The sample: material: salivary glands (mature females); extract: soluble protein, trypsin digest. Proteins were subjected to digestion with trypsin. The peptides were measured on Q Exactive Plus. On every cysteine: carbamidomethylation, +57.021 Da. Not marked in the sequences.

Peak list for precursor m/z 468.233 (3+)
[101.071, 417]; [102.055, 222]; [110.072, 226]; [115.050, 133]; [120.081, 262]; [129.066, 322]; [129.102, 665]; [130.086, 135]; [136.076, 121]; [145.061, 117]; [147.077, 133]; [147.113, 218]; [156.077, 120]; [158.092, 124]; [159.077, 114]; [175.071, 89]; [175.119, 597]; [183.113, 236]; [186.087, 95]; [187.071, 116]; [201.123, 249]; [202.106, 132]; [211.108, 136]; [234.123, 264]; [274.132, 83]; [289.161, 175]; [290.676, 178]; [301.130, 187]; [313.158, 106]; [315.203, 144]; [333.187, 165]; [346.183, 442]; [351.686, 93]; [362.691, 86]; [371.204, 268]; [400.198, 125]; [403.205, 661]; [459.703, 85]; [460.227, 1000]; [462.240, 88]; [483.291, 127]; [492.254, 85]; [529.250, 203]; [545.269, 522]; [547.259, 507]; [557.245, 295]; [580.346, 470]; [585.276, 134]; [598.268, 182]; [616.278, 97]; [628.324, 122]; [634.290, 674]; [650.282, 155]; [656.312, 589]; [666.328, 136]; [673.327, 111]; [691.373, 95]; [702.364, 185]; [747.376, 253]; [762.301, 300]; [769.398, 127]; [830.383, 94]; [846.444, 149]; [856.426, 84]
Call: AGQYHVISSGGGGGR [confident]
Modified residues: none | Formula: C58H91N21O20 | Monoisotopic mass: 1401.6749 Da | Bonds covered: 12 of 14 | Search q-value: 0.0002 | Precursor neutral mass: 1401.677 Da | Order taken from the database: Q3-Y4
Identified fragments: 101.071 -> a_2+ | 110.072 -> H immonium | 115.050 -> int. GG | 129.066 -> b_2+ | 136.076 -> Y immonium | 145.061 -> int. SG | 147.077 -> int. SS-CO | 158.092 -> y_1-NH3+ | 175.071 -> int. SS | 175.119 -> y_1+ | 183.113 -> int. IS-H2O | 186.087 -> int. GQ | 201.123 -> int. IS | 202.106 -> y_5++ | 274.132 -> y_7++ | 289.161 -> y_3+ | 301.130 -> int. YH | 346.183 -> y_4+ | 400.198 -> int. YHV | 403.205 -> y_5+ | 460.227 -> y_6+ | 492.254 -> y_11++ | 529.250 -> b_11++ | 547.259 -> y_7+ | 557.245 -> b_5+ | 616.278 -> y_8-H2O+ | 628.324 -> a_6+ | 634.290 -> y_8+ | 656.312 -> b_6+ | 666.328 -> y_14++ | 747.376 -> y_9+ | 769.398 -> b_7+ | 846.444 -> y_10+ | 856.426 -> b_8+